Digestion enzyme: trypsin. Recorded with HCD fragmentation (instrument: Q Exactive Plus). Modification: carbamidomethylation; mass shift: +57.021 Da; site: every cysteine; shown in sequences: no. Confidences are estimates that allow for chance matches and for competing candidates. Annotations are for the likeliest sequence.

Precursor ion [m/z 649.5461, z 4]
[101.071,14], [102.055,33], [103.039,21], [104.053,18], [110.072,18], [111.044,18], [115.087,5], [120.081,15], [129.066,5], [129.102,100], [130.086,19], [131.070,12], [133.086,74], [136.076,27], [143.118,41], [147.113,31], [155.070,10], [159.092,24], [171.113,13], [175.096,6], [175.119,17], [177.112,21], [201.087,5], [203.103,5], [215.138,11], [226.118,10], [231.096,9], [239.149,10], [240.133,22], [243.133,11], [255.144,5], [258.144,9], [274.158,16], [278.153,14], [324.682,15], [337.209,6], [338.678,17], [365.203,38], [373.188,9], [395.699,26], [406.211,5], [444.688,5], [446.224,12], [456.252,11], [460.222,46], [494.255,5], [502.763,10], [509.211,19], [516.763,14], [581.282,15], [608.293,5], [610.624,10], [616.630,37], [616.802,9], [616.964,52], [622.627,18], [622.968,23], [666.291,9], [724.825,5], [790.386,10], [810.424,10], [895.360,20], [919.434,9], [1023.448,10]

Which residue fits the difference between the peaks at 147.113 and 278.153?
For a gap of 131.040, the match is methionine (M), with residue mass 131.040.

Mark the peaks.
129.102 → y1-H2O
460.222 → b8-H3PO4++
365.203 → b3
102.055 → immonium E
147.113 → y1
395.699 → b7-H3PO4++
895.360 → y7
130.086 → y1-NH3
509.211 → b8++
104.053 → immonium M
110.072 → immonium H
338.678 → b6-H3PO4++
274.158 → b5-H3PO4++
581.282 → b10-H3PO4++
516.763 → b9-H3PO4++
278.153 → y2
101.071 → immonium Q
790.386 → b7-H3PO4
1023.448 → y8
919.434 → b8-H3PO4
666.291 → y5
616.802 → b11-H3PO4++
337.209 → a3
444.688 → b7++
406.211 → y3
724.825 → y12-NH3++

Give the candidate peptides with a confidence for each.
RAHLS(+79.97)ENELEALEKNDMEQMK
Estimated confidence: very strong

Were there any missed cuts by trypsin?
2, located after R1 and K14.

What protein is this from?
RNA-binding protein 10 (RBM10, P98175), residues 793 to 813.

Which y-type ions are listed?
y1, y2, y3, y5, y7 and y8.

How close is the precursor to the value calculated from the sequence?
The calculated m/z is 649.5449, so the error is +1.8 ppm.